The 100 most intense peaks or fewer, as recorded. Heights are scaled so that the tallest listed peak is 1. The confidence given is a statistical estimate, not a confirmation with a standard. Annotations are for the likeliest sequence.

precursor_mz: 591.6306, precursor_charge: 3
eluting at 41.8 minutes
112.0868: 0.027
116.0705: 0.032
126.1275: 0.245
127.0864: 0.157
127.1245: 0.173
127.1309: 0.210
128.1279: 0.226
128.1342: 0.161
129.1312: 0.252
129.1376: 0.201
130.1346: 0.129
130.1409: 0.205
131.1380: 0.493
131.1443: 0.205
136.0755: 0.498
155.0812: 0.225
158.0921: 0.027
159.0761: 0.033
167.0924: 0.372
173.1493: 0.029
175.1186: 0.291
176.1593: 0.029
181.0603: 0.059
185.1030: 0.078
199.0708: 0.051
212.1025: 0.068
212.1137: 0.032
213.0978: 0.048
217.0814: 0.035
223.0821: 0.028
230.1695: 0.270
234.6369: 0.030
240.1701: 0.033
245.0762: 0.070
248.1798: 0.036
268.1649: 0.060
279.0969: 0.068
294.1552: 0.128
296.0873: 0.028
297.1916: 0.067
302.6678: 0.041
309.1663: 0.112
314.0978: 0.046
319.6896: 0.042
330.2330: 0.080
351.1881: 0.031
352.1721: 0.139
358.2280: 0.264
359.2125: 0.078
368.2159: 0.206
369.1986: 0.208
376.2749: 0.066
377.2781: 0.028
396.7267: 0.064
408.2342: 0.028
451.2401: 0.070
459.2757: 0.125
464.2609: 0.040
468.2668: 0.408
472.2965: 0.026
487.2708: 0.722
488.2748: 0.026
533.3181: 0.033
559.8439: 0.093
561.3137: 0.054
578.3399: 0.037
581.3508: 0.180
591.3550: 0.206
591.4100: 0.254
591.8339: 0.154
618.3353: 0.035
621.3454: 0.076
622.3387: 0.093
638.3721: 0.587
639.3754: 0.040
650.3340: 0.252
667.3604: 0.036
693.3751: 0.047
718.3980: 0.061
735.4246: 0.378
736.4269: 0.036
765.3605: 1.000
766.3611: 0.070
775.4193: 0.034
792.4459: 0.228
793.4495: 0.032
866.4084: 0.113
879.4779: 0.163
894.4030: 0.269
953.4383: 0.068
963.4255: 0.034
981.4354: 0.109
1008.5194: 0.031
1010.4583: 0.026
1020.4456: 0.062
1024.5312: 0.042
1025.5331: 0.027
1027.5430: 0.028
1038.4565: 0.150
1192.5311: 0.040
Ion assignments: 765.3605 (b4); 487.2708 (b2); 638.3721 (y5); 136.0755 (immonium Y); 131.1380 (tag reporter); 468.2668 (y3); 735.4246 (y6); 175.1186 (y1); 230.1695 (whole tag); 894.4030 (b5); 358.2280 (b1); 650.3340 (b3); 129.1312 (tag reporter); 126.1275 (tag reporter); 792.4459 (y7); 128.1279 (tag reporter); 155.0812 (int(GP)); 127.1309 (tag reporter); 369.1986 (y2); 368.2159 (y6(2+)); 131.1443 (tag reporter); 130.1409 (tag reporter); 129.1376 (tag reporter); 581.3508 (y4); 127.1245 (tag reporter); 879.4779 (y8); 128.1342 (tag reporter); 127.0864 (int(GP-CO)); 1038.4565 (b7); 352.1721 (y2-NH3); 130.1346 (tag reporter); 294.1552 (int(VH(cam))); 459.2757 (a2); 866.4084 (a5); 981.4354 (b6); 622.3387 (a3); 330.2330 (a1); 185.1030 (y2(2+)); 621.3454 (y5-NH3); 245.0762 (int(DE)); 766.3611 (b4 iso1); 451.2401 (y3-NH3); 953.4383 (a6); 279.0969 (int(YD)); 212.1025 (int(GPG)); 396.7267 (y7(2+)); 1020.4456 (b7-H2O); 718.3980 (y6-NH3); 268.1649 (int(PGI)); 561.3137 (int(PGIVH(cam))); 199.0708 (int(ES-H2O)); 319.6896 (y5(2+)); 1192.5311 (b9); 464.2609 (int(GIVH(cam))); 639.3754 (y5 iso1); 736.4269 (y6 iso1); 217.0814 (int(ES)); 775.4193 (y7-NH3); 963.4255 (b6-H2O); 793.4495 (y7 iso1); 1008.5194 (y9); 351.1881 (y2-H2O); 234.6369 (y3(2+)); 158.0921 (y1-NH3); 112.0868 (immonium R-NH3); 1010.4583 (a7); 488.2748 (b2 iso1)
Possible sequences:
- (tmt)-QEYDESGPGIVH(cam)R - 90%
Modified residues: a TMT 6/10/11-plex tag on the N-terminus and carbamidomethylation on H12; Molecular formula: C73[13C]4H118N21[15N]O26; Theoretical neutral mass: 1771.8692 Da; Error: +0.4 ppm; Explained intensity: 83%; Bond coverage: 12 of 12; Order taken from the database: none

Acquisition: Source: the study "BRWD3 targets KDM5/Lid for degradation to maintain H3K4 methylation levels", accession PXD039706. Material from Drosophila melanogaster was analysed. The sample: material: embryos; time: 18-24 h after egg laying; extract: anti-HA immunoprecipitation; mixed conditions: BRWD3-HA IP and Oregon-R control IP, 3 replicates each. Digestion: trypsin. The instrument was Orbitrap Fusion, and the fragmentation method was HCD.